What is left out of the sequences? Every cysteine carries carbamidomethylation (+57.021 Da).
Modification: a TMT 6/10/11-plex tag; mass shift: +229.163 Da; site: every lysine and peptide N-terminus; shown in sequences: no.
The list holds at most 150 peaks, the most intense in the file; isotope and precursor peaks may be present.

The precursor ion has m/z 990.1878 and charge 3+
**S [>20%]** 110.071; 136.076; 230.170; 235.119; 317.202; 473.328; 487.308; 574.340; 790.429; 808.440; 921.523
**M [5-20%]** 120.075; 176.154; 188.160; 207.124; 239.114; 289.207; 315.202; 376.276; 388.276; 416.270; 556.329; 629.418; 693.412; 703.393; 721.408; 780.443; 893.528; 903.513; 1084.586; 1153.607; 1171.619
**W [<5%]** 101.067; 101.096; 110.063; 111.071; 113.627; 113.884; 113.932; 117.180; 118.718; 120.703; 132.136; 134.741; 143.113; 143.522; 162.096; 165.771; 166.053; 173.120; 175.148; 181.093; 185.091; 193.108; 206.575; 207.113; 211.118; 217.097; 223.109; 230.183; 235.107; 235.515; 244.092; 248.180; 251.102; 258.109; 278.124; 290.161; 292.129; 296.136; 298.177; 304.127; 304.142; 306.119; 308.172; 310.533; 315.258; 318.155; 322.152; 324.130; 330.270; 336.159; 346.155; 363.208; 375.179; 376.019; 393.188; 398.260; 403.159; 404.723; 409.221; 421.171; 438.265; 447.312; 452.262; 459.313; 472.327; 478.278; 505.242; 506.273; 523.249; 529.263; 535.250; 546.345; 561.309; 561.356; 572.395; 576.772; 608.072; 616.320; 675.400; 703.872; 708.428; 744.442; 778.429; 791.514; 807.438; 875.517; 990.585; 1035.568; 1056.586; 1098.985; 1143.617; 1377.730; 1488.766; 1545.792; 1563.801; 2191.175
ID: SVASFSIYSPHTGIQEYQDGVPK [99%]
Chemical formula: C129[13C]8H208N30[15N]2O41
Calculated monoisotopic mass: 2967.5384 Da
Explained intensity: 82%
Species: Homo sapiens
Precursor neutral mass: 2967.542 Da
Order taken from the database: P10-G13, I14-E16, Y17-Q18
Explained peaks: {"110.071": "imm H", "136.076": "imm Y", "185.091": "SP internal", "207.113": "SF-CO internal", "207.124": "PH-CO internal", "211.118": "HT-CO internal", "217.097": "SF-H2O internal", "223.109": "YS-CO internal", "230.170": "cleaved tag", "235.107": "SF internal", "235.119": "PH internal", "239.114": "HT internal", "244.092": "QD internal", "251.102": "YS internal", "258.109": "QE internal", "278.124": "HTG-H2O internal", "289.207": "a1+", "292.129": "YQ internal", "296.136": "HTG internal", "304.142": "SPH-H2O internal", "317.202": "b1+", "322.152": "SPH internal", "376.276": "y1+", "388.276": "a2+", "393.188": "PHTG internal", "398.260": "b2-H2O+", "403.159": "QEY-H2O internal", "409.221": "HTGI internal", "416.270": "b2+", "421.171": "QEY internal", "459.313": "a3+", "473.328": "y2+", "487.308": "b3+", "506.273": "PHTGI internal", "546.345": "a4+", "556.329": "b4-H2O+", "572.395": "y3+", "574.340": "b4+", "629.418": "y4+", "693.412": "a5+", "721.408": "b5+", "744.442": "y5+", "780.443": "a6+", "790.429": "b6-H2O+", "808.440": "b6+", "893.528": "a7+", "903.513": "b7-H2O+", "921.523": "b7+", "1035.568": "y7+", "1056.586": "a8+", "1084.586": "b8+", "1143.617": "a9+", "1153.607": "b9-H2O+", "1171.619": "b9+", "1488.766": "b12-H2O+", "1545.792": "b13-H2O+", "1563.801": "b13+"}

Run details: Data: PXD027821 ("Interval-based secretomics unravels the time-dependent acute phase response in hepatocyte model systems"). Taxon: Homo sapiens. The sample: material: secretome (cell culture supernatant). The digesting enzyme was trypsin. MS/MS acquired on Q Exactive.